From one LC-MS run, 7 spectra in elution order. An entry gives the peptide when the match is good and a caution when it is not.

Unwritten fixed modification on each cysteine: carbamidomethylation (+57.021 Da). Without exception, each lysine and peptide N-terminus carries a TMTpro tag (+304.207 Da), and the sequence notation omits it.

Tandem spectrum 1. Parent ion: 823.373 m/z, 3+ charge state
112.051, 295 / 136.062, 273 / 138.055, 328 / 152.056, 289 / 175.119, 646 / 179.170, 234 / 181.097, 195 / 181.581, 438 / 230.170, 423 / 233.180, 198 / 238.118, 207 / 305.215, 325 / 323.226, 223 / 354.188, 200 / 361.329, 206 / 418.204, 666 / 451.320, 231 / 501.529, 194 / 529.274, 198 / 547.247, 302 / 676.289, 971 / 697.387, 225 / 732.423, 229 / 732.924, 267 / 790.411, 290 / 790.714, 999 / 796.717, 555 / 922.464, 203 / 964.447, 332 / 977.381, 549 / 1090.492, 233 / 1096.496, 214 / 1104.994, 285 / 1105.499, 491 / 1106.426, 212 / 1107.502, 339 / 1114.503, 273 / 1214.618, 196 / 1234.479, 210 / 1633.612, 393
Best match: KGSGS[Phospho]EQEGEDEEGGER [tentative]; or KGS[Phospho]GSEQEGEDEEGGER [tentative]
Positional isomers that this scan does not fully resolve.
Precursor neutral mass: 2467.097 Da
Annotated peaks (first sequence):
- 175.12: y1
- 181.10: y3++
- 305.22: tag ion
- 418.20: y4
- 547.25: y5
- 676.29: y6
- 697.39: b8-H3PO4++
- 790.41: b10-H3PO4++
- 790.71: p-H3PO4+++
- 977.38: y9
- 1106.43: y10
- 1234.48: y11
- 1633.61: y16-H3PO4

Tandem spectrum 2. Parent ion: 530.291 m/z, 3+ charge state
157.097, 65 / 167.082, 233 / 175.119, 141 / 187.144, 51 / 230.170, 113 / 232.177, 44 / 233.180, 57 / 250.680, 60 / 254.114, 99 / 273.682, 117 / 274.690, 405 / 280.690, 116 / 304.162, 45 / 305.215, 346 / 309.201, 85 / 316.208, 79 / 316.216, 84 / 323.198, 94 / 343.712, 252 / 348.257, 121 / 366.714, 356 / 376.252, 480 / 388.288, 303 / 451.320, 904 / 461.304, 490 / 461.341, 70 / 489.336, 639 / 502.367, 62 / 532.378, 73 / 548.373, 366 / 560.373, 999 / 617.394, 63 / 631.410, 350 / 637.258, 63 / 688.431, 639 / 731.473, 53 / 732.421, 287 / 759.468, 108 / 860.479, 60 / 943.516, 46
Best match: ALAAGADS[Phospho]PK [confident]
Mods: phosphorylation on S8
Precursor neutral mass: 1587.851 Da
Annotated peaks:
- 274.69: y2++
- 305.22: tag ion
- 309.20: y3-H3PO4++
- 348.26: a1
- 366.71: y4-H3PO4++
- 376.25: b1
- 451.32: y1
- 461.34: a2
- 489.34: b2
- 532.38: a3
- 548.37: y2
- 560.37: b3
- 617.39: y3-H3PO4
- 631.41: b4
- 688.43: b5
- 731.47: a6
- 732.42: y4-H3PO4
- 759.47: b6
- 860.48: y6-H3PO4
- 943.52: b8-H3PO4

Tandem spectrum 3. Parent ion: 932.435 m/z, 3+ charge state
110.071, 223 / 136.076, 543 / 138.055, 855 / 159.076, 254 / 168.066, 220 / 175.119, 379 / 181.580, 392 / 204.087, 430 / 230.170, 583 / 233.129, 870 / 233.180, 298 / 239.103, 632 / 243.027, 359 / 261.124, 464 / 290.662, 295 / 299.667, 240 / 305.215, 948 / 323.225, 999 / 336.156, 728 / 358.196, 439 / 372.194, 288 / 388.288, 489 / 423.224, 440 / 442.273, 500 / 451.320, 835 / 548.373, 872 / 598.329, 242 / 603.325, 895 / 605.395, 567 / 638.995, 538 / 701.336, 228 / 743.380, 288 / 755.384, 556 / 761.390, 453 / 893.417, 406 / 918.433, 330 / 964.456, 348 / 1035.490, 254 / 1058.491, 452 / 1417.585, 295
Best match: SEGEGEAASADDGSLNTS[Phospho]GAGPK [tentative]; or SEGEGEAASADDGSLNT[Phospho]SGAGPK [doubtful]; or SEGEGEAAS[Phospho]ADDGSLNTSGAGPK [doubtful]; or SEGEGEAASADDGS[Phospho]LNTSGAGPK [doubtful]
Positional isomers that this scan does not fully resolve.
Precursor neutral mass: 2794.283 Da
Annotated peaks (first sequence):
- 305.22: tag ion
- 451.32: y1
- 548.37: y2
- 605.40: y3
- 893.42: b6
- 964.46: b7
- 1035.49: b8

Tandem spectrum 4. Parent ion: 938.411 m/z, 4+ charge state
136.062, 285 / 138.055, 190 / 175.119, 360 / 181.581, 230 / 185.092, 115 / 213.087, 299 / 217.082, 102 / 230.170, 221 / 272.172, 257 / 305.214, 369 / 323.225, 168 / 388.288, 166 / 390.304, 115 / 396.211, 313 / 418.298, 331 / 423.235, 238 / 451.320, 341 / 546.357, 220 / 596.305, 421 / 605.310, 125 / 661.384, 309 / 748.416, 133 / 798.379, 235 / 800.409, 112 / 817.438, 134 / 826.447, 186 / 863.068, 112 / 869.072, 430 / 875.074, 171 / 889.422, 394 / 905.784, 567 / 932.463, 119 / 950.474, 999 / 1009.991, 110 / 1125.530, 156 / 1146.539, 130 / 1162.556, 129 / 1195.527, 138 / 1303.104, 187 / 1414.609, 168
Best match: LQDSSDPDTGSEEEGSSRLS[Phospho]PPHS[Phospho]PRDFTR [tentative]; or LQDSSDPDTGS[Phospho]EEEGSSRLSPPHS[Phospho]PRDFTR [doubtful]; or LQDSSDPDTGSEEEGS[Phospho]SRLSPPHS[Phospho]PRDFTR [doubtful]; or LQDSSDPDTGSEEEGSS[Phospho]RLSPPHS[Phospho]PRDFTR [doubtful]
Positional isomers that this scan does not fully resolve.
Precursor neutral mass: 3749.615 Da
Annotated peaks (first sequence):
- 175.12: y1
- 185.09: int(DP-CO)
- 213.09: int(DP)
- 217.08: int(DT)
- 305.21: tag ion
- 390.30: a1
- 396.21: y6++
- 418.30: b1
- 423.24: y3
- 546.36: b2
- 596.31: y10-H3PO4++
- 661.38: b3
- 748.42: b4
- 817.44: b5-H2O
- 932.46: b6-H2O
- 950.47: b6
- 1162.56: b8
- 1195.53: y21-H3PO4++

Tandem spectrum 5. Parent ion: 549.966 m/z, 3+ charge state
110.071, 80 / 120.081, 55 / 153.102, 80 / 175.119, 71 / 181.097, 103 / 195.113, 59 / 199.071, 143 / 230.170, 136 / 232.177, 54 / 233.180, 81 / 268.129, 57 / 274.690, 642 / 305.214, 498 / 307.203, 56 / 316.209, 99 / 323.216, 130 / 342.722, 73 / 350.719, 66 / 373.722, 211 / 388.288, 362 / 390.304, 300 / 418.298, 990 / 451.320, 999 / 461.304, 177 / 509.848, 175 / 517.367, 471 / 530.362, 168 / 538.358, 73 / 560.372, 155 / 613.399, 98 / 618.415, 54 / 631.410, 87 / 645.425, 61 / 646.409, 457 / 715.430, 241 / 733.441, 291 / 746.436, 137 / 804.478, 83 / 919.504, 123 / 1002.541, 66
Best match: LVESADT[Phospho]PK [confident]
Mods: phosphorylation on T7
Precursor neutral mass: 1646.876 Da
Annotated peaks:
- 274.69: y2++
- 305.21: tag ion
- 316.21: y3-H3PO4++
- 373.72: y4-H3PO4++
- 390.30: a1
- 418.30: b1
- 451.32: y1
- 517.37: b2
- 530.36: y2-H2O
- 618.42: a3
- 631.41: y3-H3PO4
- 646.41: b3
- 715.43: b4-H2O
- 733.44: b4
- 746.44: y4-H3PO4
- 804.48: b5
- 919.50: b6
- 1002.54: b7-H3PO4

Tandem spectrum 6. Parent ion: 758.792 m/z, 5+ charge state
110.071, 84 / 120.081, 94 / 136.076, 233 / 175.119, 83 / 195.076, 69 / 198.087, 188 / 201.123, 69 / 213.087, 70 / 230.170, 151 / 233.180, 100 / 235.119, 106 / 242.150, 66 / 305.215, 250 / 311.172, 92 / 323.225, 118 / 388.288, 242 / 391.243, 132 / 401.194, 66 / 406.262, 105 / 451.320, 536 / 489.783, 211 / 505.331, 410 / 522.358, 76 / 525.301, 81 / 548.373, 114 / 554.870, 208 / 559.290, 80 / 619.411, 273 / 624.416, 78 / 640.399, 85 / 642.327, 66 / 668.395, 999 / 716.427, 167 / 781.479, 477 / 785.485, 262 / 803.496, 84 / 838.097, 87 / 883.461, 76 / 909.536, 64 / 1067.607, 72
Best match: TVYLQSALSSSTSAEKFPS[Phospho]PHPS[Phospho]PAK [tentative]; or TVYLQS[Phospho]ALSSSTSAEKFPSPHPS[Phospho]PAK [doubtful]
Positional isomers that this scan does not fully resolve.
Precursor neutral mass: 3788.924 Da
Annotated peaks (first sequence):
- 110.07: Imm-H
- 120.08: Imm-F
- 136.08: Imm-Y
- 201.12: int(LS)
- 235.12: int(PH)
- 242.15: int(LQ)
- 305.22: tag ion
- 406.26: b1
- 451.32: y1
- 505.33: b2
- 522.36: y2
- 559.29: y7++
- 619.41: y3
- 640.40: a3
- 642.33: y9-H3PO4++
- 668.40: b3
- 781.48: b4
- 785.49: y5-H3PO4
- 883.46: y5
- 909.54: b5
- 1067.61: b7

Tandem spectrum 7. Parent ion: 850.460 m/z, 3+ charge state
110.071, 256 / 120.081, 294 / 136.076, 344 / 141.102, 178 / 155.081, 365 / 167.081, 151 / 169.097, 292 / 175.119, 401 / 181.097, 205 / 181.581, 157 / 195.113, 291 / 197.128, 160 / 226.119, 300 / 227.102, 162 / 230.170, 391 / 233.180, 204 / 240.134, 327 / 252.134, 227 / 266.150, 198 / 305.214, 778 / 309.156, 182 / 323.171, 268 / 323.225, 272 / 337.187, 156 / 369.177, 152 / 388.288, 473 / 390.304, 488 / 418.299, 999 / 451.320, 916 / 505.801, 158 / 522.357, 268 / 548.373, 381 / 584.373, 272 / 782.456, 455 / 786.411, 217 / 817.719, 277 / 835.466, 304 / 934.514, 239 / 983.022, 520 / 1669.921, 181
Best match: LPS[Phospho]PTPENKDLFFVTR [fairly confident]
Mods: phosphorylation on S3
Precursor neutral mass: 2548.358 Da
Annotated peaks:
- 120.08: Imm-F
- 175.12: y1
- 305.21: tag ion
- 390.30: a1
- 418.30: b1
- 584.37: b3-H3PO4
- 782.46: y6
- 835.47: y11++
- 934.51: y13++
- 1669.92: y11

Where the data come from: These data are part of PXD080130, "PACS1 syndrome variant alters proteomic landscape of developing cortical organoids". The material is from Homo sapiens. Peptides were generated by digestion with trypsin. How were the spectra acquired? On Orbitrap Fusion Lumos, using HCD.